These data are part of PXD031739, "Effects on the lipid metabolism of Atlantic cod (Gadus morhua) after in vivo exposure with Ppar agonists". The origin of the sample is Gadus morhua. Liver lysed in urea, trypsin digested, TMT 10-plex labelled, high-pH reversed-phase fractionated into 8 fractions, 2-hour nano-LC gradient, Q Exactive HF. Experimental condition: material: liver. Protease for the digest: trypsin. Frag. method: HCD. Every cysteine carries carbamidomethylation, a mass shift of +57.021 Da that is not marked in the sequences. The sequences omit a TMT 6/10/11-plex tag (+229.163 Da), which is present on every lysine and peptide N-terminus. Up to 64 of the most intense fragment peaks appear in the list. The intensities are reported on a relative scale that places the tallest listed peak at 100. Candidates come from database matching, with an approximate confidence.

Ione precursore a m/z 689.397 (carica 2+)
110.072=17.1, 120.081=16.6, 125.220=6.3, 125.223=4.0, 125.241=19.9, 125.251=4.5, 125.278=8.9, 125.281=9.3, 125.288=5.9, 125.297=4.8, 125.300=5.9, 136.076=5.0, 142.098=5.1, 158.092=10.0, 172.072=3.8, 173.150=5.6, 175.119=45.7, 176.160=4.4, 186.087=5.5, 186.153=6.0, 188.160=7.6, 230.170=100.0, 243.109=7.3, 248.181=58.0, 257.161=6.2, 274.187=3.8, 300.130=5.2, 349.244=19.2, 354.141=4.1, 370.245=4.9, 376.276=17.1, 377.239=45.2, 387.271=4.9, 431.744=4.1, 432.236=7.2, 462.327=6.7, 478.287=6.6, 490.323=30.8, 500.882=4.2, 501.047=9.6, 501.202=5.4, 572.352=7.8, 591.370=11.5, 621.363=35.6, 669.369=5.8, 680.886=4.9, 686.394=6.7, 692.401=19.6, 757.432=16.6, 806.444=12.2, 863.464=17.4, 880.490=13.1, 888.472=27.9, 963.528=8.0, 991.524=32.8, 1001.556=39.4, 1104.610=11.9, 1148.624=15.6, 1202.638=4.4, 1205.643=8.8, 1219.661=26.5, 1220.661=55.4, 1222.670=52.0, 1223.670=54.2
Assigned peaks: 175.119 y1 +R; 274.187 y2 +V; 387.271 y3 +L; 572.352 y5 +GQ; 686.394 y6 +N; 757.432 y7 +A; 888.472 y8 +M; 1001.556 y9 +L; 377.239 b1 +F; 490.323 b2 +L; 621.363 b3 +M; 692.401 b4 +A; 806.444 b5 +N; 863.464 b6 +G; 991.524 b7 +Q; 1104.610 b8 +L; 158.092 y1-NH3; 257.161 y2-NH3; 370.245 y3-NH3; 669.369 y6-NH3; 349.244 a1; 462.327 a2; 963.528 a7; 680.886 prec-NH3++; 172.072 NG internal; 186.087 AN internal; 243.109 ANG internal; 300.130 NGQ internal; 120.081 immonium F; 230.170 cleaved tag
Candidates, best first:
- FLMANGQLVR	confident
Modified residues: only the fixed ones
Formula: C59[13C]4H105N16[15N]O15S
Cleavages seen: 9 of 9
Protein match: Rab GDP dissociation inhibitor (GDI2, A0A8C5A937)
Position in protein: 80-89
Organism: Gadus morhua
Residues whose order the peaks leave open: none